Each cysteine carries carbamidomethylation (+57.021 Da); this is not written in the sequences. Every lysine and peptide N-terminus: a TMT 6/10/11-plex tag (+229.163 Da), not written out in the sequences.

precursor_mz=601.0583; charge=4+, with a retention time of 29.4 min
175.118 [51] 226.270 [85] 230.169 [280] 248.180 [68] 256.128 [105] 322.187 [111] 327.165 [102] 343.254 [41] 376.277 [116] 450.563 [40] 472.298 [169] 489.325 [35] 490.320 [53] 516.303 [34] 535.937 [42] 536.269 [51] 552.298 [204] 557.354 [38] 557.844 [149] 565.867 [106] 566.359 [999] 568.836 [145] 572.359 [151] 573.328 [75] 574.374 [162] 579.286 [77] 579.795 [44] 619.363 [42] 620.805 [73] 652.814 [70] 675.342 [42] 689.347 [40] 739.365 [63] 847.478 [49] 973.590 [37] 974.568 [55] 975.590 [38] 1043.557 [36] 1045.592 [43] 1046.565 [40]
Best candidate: VANDRDQEM(ox)HIDLENK, probable
Modifications: oxidation on M9 | Molecular formula: C94[13C]8H167N27[15N]2O35S | Intensity explained: 17% | Cleavages seen: 6 of 15 | Protein's organism: Homo sapiens | Order not fixed by the main ion series: V1-E8, H10-I11, D12-L13
Assigned peaks:
  376.277 y1+
  490.320 y2+
  619.363 y3+
  847.478 y5+
  579.286 b8++
  652.814 b9++
  230.169 tag ion

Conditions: Sample species: Homo sapiens. Sample conditions: strain: SaOS-2; material: osteosarcoma cells; tmt mix: MST4 overexpression and empty vector control, three replicates each. Proteins were subjected to digestion with trypsin. Spectra were acquired by HCD fragmentation; the instrument was Orbitrap Fusion.